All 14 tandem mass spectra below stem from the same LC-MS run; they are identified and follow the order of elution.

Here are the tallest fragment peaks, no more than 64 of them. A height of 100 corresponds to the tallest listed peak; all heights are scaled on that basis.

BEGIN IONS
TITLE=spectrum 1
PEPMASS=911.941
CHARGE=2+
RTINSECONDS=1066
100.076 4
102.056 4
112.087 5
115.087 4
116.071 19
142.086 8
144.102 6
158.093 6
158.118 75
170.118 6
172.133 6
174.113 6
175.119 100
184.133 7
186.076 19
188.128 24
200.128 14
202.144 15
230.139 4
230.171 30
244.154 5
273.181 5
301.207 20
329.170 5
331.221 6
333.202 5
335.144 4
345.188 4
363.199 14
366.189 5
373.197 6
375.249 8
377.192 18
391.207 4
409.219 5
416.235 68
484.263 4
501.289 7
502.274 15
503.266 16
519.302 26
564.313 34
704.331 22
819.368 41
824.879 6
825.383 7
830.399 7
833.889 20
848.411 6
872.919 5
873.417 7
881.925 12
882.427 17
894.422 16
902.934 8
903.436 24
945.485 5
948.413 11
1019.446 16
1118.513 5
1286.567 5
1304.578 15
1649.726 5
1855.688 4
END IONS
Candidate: (+229.16)-ADSSNDEAVADTSRR
Confidence: very strong, 99%
Peak annotations: y1 = 175.119, y2 = 331.221, y4 = 519.302, b1 = 301.207, b2 = 416.235, b3 = 503.266, b5 = 704.331, b6 = 819.368, b7 = 948.413, b8 = 1019.446, b9 = 1118.513, b11 = 1304.578, b14^2 = 824.879, y1-NH3 = 158.093, y4-H2O = 501.289, y4-NH3 = 502.274, b11-H2O = 1286.567, prec-H2O^2 = 902.934, prec-NH3^2 = 903.436, int(TSR) = 345.188, imm. E = 102.056, imm. R-NH3 = 112.087, whole tag = 230.171, b14^2 iso1 = 825.383

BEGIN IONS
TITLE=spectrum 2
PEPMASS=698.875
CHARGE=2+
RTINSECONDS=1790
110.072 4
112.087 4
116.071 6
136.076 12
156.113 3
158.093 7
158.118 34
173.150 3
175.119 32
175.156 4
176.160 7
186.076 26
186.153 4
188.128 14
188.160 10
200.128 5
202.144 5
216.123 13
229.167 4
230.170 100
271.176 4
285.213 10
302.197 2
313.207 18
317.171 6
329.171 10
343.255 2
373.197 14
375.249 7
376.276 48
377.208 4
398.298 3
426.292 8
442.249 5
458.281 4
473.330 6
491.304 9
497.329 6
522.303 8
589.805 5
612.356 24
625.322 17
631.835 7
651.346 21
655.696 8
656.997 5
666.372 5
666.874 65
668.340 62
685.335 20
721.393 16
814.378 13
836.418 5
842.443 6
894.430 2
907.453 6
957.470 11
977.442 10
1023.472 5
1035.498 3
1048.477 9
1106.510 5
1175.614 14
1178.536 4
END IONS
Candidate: (+229.16)-M(+15.99)LADTEDK(+229.16)
Confidence: strong, 90%
Peak annotations: y1 = 376.276, y2 = 491.304, y4 = 721.393, y5 = 836.418, y6 = 907.453, b1 = 377.208, b2-CH4SO = 426.292, b3-CH4SO = 497.329, b4-CH4SO = 612.356, b6-CH4SO = 842.443, b7-CH4SO = 957.470, prec-CH4SO^2 = 666.874, whole tag = 230.170

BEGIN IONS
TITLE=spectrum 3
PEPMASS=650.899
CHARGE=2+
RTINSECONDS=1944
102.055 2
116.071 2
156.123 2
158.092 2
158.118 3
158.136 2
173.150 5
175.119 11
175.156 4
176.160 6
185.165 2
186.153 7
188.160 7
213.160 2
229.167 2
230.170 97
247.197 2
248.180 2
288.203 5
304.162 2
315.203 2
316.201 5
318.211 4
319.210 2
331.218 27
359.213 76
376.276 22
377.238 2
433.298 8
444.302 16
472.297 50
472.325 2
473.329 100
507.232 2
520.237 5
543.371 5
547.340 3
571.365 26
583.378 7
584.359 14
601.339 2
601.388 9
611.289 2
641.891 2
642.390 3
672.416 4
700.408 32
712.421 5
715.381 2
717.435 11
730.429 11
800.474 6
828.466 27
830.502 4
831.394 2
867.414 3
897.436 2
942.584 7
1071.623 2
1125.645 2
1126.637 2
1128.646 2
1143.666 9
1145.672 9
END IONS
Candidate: (+229.16)-EIVEQPK(+229.16)
Confidence: very strong, 99%
Peak annotations: y1 = 376.276, y2 = 473.329, y3 = 601.388, y4 = 730.429, y6 = 942.584, b1 = 359.213, b2 = 472.297, b3 = 571.365, b4 = 700.408, b5 = 828.466, y3-H2O = 583.378, y3-NH3 = 584.359, y4-H2O = 712.421, a1 = 331.218, a2 = 444.302, a3 = 543.371, a4 = 672.416, a5 = 800.474, prec-H2O^2 = 641.891, prec-NH3^2 = 642.390, int(IV-CO) = 185.165, int(IV) = 213.160, imm. E = 102.055, whole tag = 230.170

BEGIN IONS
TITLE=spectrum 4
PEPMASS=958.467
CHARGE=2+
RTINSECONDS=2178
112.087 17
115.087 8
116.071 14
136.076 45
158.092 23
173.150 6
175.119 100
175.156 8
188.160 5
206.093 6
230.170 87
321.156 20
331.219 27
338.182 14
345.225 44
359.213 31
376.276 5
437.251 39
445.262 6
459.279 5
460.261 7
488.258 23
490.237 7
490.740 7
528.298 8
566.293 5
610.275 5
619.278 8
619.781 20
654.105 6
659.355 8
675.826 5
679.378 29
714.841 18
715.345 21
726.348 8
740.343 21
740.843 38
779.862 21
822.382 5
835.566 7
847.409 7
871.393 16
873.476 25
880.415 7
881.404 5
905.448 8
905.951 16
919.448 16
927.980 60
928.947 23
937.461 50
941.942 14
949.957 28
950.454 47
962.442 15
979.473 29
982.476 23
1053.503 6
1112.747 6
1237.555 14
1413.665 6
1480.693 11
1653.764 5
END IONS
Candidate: (+229.16)-EEGRYDEEIEVYR
Confidence: very strong, 99%
Peak annotations: y1 = 175.119, y2 = 338.182, y3 = 437.251, y4 = 566.293, y5 = 679.378, y7 = 937.461, y11^2 = 714.841, b1 = 359.213, b2 = 488.258, b6 = 979.473, b6^2 = 490.237, b8 = 1237.555, b8^2 = 619.278, b9^2 = 675.826, b10^2 = 740.343, y1-NH3 = 158.092, y2-NH3 = 321.156, y7-H2O = 919.448, b5-NH3 = 847.409, b6-NH3 = 962.442, b8-H2O^2 = 610.275, a1 = 331.219, a2 = 460.261, prec-NH3^2 = 949.957, imm. R-NH3 = 112.087, imm. Y = 136.076, whole tag = 230.170, b6^2 iso1 = 490.740, y11^2 iso1 = 715.345, b10^2 iso1 = 740.843, prec-NH3^2 iso1 = 950.454

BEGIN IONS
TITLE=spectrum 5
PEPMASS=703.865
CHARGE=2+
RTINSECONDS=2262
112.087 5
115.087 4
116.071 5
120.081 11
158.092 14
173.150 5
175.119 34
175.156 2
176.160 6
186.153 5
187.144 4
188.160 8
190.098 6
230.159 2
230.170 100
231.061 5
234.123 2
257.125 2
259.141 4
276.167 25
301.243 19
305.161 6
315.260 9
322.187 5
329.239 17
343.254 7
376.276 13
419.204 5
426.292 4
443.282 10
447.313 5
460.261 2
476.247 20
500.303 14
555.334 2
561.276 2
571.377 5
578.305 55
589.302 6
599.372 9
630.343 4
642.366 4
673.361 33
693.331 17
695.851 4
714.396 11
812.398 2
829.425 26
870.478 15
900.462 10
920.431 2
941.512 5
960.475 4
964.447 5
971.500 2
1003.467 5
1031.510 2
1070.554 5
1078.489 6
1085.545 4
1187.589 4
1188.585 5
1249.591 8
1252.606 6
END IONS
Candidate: (+229.16)-VNGVDDAANFR
Confidence: very strong, 99%
Peak annotations: y1 = 175.119, y2 = 322.187, y5 = 578.305, y6 = 693.331, y9 = 964.447, y10 = 1078.489, b1 = 329.239, b2 = 443.282, b3 = 500.303, b4 = 599.372, b5 = 714.396, b6 = 829.425, b7 = 900.462, b8 = 971.500, b9 = 1085.545, y1-NH3 = 158.092, y2-NH3 = 305.161, y3-NH3 = 419.204, y5-NH3 = 561.276, b6-NH3 = 812.398, a1 = 301.243, a4 = 571.377, int(DD) = 231.061, int(AAN) = 257.125, imm. R-NH3 = 112.087, imm. F = 120.081, whole tag = 230.170

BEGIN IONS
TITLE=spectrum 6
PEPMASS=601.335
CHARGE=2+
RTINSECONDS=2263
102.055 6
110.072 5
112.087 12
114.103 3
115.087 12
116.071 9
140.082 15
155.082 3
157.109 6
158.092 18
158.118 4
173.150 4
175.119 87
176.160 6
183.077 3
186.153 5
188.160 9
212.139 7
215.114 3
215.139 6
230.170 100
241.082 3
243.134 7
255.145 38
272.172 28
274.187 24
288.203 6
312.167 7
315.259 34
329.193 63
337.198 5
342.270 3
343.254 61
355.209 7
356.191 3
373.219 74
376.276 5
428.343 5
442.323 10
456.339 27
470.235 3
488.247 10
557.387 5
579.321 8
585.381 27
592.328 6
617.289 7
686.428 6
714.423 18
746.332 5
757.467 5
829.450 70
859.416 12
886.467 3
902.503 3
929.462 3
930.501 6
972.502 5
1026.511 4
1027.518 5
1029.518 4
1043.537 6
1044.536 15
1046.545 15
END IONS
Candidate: (+229.16)-LLEEDTPR
Confidence: very strong, 99%
Peak annotations: y1 = 175.119, y2 = 272.172, y3 = 373.219, y4 = 488.247, y5 = 617.289, y6 = 746.332, y7 = 859.416, b1 = 343.254, b2 = 456.339, b3 = 585.381, b4 = 714.423, b5 = 829.450, b6 = 930.501, y1-H2O = 157.109, y1-NH3 = 158.092, y2-NH3 = 255.145, y3-H2O = 355.209, y3-NH3 = 356.191, y4-H2O = 470.235, a1 = 315.259, a2 = 428.343, a3 = 557.387, a4 = 686.428, a6 = 902.503, prec-H2O^2 = 592.328, int(LE-CO) = 215.139, int(LE) = 243.134, imm. E = 102.055, imm. R-NH3 = 112.087, whole tag = 230.170

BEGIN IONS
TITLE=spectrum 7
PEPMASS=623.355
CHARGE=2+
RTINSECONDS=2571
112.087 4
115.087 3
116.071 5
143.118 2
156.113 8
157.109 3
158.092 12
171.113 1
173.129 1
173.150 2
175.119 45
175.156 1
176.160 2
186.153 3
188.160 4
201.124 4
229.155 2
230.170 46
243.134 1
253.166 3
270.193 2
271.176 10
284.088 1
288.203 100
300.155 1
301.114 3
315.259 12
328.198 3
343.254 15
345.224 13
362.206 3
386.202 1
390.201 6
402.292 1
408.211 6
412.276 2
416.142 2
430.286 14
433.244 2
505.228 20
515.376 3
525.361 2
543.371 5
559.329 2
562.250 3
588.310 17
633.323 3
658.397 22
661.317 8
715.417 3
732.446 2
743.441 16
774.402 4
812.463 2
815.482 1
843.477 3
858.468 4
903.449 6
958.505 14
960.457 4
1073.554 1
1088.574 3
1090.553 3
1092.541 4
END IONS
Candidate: (+229.16)-ISIDGQDIR
Confidence: very strong, 99%
Peak annotations: y1 = 175.119, y2 = 288.203, y5 = 588.310, y8 = 903.449, b1 = 343.254, b2 = 430.286, b3 = 543.371, b4 = 658.397, b5 = 715.417, b6 = 843.477, b7 = 958.505, y1-H2O = 157.109, y1-NH3 = 158.092, y2-H2O = 270.193, y2-NH3 = 271.176, y3-NH3 = 386.202, b2-H2O = 412.276, b3-H2O = 525.361, a1 = 315.259, a2 = 402.292, a3 = 515.376, a6 = 815.482, int(SI-CO) = 173.129, int(SI) = 201.124, int(DGQ) = 301.114, int(DGQD) = 416.142, imm. R-NH3 = 112.087, whole tag = 230.170

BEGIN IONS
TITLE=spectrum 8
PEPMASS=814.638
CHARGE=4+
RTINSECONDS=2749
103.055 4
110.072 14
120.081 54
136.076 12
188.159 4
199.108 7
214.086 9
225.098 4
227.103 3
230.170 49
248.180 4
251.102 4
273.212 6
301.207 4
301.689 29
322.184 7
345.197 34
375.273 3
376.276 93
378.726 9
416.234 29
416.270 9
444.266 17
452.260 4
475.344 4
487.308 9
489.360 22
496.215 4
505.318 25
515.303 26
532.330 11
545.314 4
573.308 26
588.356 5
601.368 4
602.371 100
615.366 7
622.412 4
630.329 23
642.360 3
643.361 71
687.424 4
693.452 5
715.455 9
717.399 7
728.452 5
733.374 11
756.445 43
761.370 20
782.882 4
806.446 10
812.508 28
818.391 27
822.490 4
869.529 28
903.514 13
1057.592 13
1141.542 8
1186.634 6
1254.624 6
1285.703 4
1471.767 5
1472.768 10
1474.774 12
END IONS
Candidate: (+229.16)-ADVQLFM(+15.99)ADDAYSHHSGVDYADPEK(+229.16)
Confidence: strong, 90%
Peak annotations: y1 = 376.276, y2 = 505.318, y3 = 602.371, y3^2 = 301.689, y4 = 717.399, b1 = 301.207, b2 = 416.234, b3 = 515.303, b4 = 643.361, b5 = 756.445, b6 = 903.514, a1 = 273.212, a3 = 487.308, a4 = 615.366, a5 = 728.452, int(PE-CO) = 199.108, int(SH) = 225.098, int(PE) = 227.103, int(YS) = 251.102, imm. H = 110.072, imm. F = 120.081, imm. Y = 136.076, whole tag = 230.170
Probable co-eluting peptide: (+229.16)-DVEGMGPPEIK(+229.16), charge 2, m/z 815.45; its peaks: b2 = 444.266, y2 = 489.360, b3 = 573.308, b4 = 630.329, y4 = 715.455, b5 = 761.370, y5 = 812.508, b6 = 818.391, y6 = 869.529, y8 = 1057.592, b9 = 1141.542, y9 = 1186.634, b10 = 1254.624, y10 = 1285.703

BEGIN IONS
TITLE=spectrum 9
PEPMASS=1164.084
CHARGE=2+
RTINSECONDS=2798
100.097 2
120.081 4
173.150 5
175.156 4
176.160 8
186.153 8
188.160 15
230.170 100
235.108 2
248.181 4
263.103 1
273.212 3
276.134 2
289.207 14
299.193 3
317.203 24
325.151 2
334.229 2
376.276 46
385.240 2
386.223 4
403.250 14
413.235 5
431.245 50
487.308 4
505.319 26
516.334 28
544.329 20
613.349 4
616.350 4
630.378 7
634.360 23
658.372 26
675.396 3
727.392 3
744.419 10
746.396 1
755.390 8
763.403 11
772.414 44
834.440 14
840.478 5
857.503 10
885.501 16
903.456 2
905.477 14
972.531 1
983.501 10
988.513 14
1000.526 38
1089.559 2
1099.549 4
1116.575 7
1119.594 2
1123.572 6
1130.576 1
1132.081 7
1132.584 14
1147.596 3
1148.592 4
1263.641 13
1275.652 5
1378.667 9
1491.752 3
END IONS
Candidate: (+229.16)-SNLNNIDFQM(+15.99)AAEEEK(+229.16)
Confidence: very strong, 99%
Peak annotations: y1 = 376.276, y2 = 505.319, y3 = 634.360, y4 = 763.403, y5 = 834.440, y6 = 905.477, b1 = 317.203, b2 = 431.245, b3 = 544.329, b4 = 658.372, b5 = 772.414, b6 = 885.501, b7 = 1000.526, b8 = 1147.596, b9 = 1275.652, y2-H2O = 487.308, y3-H2O = 616.350, y7-CH4SO = 988.513, y8-CH4SO = 1116.575, y9-CH4SO = 1263.641, y10-CH4SO = 1378.667, y11-CH4SO = 1491.752, b2-H2O = 413.235, b5-NH3 = 755.390, b7-NH3 = 983.501, b8-NH3 = 1130.576, a1 = 289.207, a2 = 403.250, a3 = 516.334, a4 = 630.378, a5 = 744.419, a6 = 857.503, a7 = 972.531, a8 = 1119.594, prec-CH4SO^2 = 1132.081, int(DF-CO) = 235.108, int(DF) = 263.103, int(FQ) = 276.134, imm. F = 120.081, whole tag = 230.170, prec-CH4SO^2 iso1 = 1132.584, b8 iso1 = 1148.592

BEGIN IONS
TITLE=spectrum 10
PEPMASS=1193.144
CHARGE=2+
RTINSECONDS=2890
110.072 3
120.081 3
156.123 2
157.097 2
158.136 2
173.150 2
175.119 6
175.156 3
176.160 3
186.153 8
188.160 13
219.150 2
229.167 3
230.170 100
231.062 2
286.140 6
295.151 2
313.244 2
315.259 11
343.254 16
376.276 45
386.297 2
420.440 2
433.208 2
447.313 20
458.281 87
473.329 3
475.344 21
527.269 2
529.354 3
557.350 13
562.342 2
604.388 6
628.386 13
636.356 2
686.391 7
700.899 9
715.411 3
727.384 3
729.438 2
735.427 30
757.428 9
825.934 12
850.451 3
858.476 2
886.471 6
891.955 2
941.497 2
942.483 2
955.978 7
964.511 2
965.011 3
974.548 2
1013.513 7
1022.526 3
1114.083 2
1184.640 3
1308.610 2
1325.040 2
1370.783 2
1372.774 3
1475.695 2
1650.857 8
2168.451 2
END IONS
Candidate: (+229.16)-IDVAEEEK(+229.16)YDMEVK(+229.16)
Confidence: very strong, 99%
Peak annotations: y1 = 376.276, y2 = 475.344, y3 = 604.388, y4 = 735.427, y5 = 850.451, y6 = 1013.513, y7 = 1370.783, y12^2 = 964.511, b1 = 343.254, b2 = 458.281, b3 = 557.350, b4 = 628.386, b5 = 757.428, b6 = 886.471, b8 = 1372.774, b10 = 1650.857, b10^2 = 825.934, b12^2 = 955.978, a1 = 315.259, a3 = 529.354, a5 = 729.438, a6 = 858.476, prec-NH3^2 = 1184.640, int(DVA) = 286.140, int(K(+229.16)YD) = 636.356, whole tag = 230.170, y12^2 iso1 = 965.011

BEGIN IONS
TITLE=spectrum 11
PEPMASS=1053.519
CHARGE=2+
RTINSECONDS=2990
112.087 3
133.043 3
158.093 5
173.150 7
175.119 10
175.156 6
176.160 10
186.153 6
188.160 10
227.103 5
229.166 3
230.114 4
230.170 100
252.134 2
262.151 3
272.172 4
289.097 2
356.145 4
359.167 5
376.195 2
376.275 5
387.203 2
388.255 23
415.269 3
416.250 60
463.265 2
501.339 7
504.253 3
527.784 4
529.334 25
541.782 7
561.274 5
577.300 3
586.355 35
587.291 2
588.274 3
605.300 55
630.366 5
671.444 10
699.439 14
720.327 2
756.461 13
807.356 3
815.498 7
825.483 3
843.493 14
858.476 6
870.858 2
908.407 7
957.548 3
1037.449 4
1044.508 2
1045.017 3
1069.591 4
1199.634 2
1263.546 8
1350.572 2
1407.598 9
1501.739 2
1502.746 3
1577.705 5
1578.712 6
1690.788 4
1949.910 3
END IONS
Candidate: (+229.16)-WLGLGSPEETSDTQNSR
Confidence: very strong, 99%
Peak annotations: y1 = 175.119, y2 = 262.151, y3 = 376.195, y4 = 504.253, y5 = 605.300, y6 = 720.327, y7 = 807.356, y8 = 908.407, y9 = 1037.449, y11 = 1263.546, y12 = 1350.572, y13 = 1407.598, y15 = 1577.705, y16 = 1690.788, b1 = 416.250, b2 = 529.334, b3 = 586.355, b4 = 699.439, b5 = 756.461, b6 = 843.493, b8 = 1069.591, b12 = 1501.739, y1-NH3 = 158.093, y3-NH3 = 359.167, y5-H2O = 587.291, y5-NH3 = 588.274, b6-H2O = 825.483, a1 = 388.255, a2 = 501.339, a4 = 671.444, a6 = 815.498, prec-H2O^2 = 1044.508, int(PE) = 227.103, int(TQ) = 230.114, int(PEE) = 356.145, imm. R-NH3 = 112.087, whole tag = 230.170, prec-H2O^2 iso1 = 1045.017, b12 iso1 = 1502.746, y15 iso1 = 1578.712

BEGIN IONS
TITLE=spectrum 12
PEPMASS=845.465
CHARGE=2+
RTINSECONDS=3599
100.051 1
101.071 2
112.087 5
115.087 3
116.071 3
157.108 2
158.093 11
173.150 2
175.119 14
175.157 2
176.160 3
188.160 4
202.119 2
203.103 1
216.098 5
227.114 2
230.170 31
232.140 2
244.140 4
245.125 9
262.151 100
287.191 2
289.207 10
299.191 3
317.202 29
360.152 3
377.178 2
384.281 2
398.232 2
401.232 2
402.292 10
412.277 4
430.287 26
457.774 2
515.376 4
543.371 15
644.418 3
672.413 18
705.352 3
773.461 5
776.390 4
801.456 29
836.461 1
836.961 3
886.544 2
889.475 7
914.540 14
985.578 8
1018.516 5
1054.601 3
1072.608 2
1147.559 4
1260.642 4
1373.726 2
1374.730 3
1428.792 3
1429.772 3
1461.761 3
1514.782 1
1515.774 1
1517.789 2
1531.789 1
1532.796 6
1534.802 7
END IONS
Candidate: (+229.16)-SLLEELASQLDSR
Confidence: very strong, 99%
Peak annotations: y1 = 175.119, y2 = 262.151, y3 = 377.178, y6 = 705.352, y7 = 776.390, y8 = 889.475, y9 = 1018.516, y10 = 1147.559, y11 = 1260.642, y12 = 1373.726, b1 = 317.202, b2 = 430.287, b3 = 543.371, b4 = 672.413, b5 = 801.456, b6 = 914.540, b7 = 985.578, b8 = 1072.608, b11 = 1428.792, y1-H2O = 157.108, y1-NH3 = 158.093, y2-H2O = 244.140, y2-NH3 = 245.125, y3-NH3 = 360.152, b2-H2O = 412.277, b8-H2O = 1054.601, a1 = 289.207, a2 = 402.292, a3 = 515.376, a4 = 644.418, a5 = 773.461, a6 = 886.544, prec-H2O^2 = 836.461, int(SQ) = 216.098, imm. Q = 101.071, imm. R-NH3 = 112.087, whole tag = 230.170, prec-H2O^2 iso1 = 836.961, y12 iso1 = 1374.730

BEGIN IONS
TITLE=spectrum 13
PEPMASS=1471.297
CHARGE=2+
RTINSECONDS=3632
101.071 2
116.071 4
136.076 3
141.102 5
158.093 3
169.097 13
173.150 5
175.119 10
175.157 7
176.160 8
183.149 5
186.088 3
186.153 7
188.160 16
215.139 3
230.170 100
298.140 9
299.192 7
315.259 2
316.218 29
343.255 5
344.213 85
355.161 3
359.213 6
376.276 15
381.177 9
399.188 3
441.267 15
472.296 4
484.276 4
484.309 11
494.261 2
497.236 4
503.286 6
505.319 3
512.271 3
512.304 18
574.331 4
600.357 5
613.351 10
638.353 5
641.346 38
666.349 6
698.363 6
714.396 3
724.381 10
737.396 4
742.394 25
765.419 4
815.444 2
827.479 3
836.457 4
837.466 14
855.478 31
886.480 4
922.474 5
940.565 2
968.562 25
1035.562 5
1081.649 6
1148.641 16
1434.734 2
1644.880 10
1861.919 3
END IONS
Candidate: (+229.16)-NPAETLLLSEPLNGDLLGQYSQLAR
Confidence: very strong, 99%
Peak annotations: y1 = 175.119, y5 = 574.331, y6 = 737.396, y8 = 922.474, y9 = 1035.562, y10 = 1148.641, y13 = 1434.734, y15 = 1644.880, b1 = 344.213, b2 = 441.267, b3 = 512.304, b4 = 641.346, b5 = 742.394, b6 = 855.478, b7 = 968.562, b8 = 1081.649, y1-NH3 = 158.093, b5-H2O = 724.381, b6-H2O = 837.466, a1 = 316.218, a3 = 484.309, a4 = 613.351, a5 = 714.396, a6 = 827.479, a7 = 940.565, int(PA-CO) = 141.102, int(PA) = 169.097, int(GQ) = 186.088, int(TL) = 215.139, int(PAE) = 298.140, int(PAET) = 399.188, int(PLNGD) = 497.236, int(PAETL) = 512.271, imm. Q = 101.071, imm. Y = 136.076, whole tag = 230.170

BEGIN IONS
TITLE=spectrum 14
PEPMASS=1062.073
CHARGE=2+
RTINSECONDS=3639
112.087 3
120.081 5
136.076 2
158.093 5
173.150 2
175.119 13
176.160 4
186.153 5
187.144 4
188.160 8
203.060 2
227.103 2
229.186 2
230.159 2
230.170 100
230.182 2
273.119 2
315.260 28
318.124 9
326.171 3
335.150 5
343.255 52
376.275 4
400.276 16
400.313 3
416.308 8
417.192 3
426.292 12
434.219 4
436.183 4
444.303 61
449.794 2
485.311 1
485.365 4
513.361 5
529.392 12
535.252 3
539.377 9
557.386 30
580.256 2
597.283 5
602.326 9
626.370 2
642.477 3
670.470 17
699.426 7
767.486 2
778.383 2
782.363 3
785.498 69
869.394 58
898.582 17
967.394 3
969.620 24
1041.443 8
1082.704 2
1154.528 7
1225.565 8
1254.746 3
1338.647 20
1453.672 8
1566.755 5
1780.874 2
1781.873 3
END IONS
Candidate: (+229.16)-LTILDLALGDSGQYVC(+57.02)R
Confidence: very strong, 99%
Peak annotations: y1 = 175.119, y2 = 335.150, y3 = 434.219, y4 = 597.283, y6 = 782.363, y7 = 869.394, y9 = 1041.443, y10 = 1154.528, y11 = 1225.565, y12 = 1338.647, y13 = 1453.672, y14 = 1566.755, b1 = 343.255, b2 = 444.303, b3 = 557.386, b4 = 670.470, b5 = 785.498, b6 = 898.582, b7 = 969.620, b8 = 1082.704, b10 = 1254.746, y1-NH3 = 158.093, y2-NH3 = 318.124, y3-NH3 = 417.192, y4-NH3 = 580.256, y8-NH3 = 967.394, b2-H2O = 426.292, b3-H2O = 539.377, b5-H2O = 767.486, a1 = 315.260, a2 = 416.308, a3 = 529.392, a4 = 642.477, int(SGQ) = 273.119, int(SGQY) = 436.183, imm. R-NH3 = 112.087, imm. Y = 136.076, whole tag = 230.170

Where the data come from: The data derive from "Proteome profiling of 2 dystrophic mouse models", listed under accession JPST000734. This one is from Mus musculus. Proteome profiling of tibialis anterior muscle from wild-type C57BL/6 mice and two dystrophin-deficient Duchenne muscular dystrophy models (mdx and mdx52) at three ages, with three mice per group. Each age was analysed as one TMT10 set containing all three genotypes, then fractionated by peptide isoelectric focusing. Conditions of this sample: strain: C57BL/6 background; material: tibialis anterior muscle; health: mixed: healthy and Duchenne muscular dystrophy models; time: 16 weeks of age; multiplexed genotypes: wild type, mdx, mdx52 (3 mice each); fraction: IEF fraction 23. Enzyme used for proteolysis: trypsin. Recorded with HCD fragmentation (instrument: Q Exactive).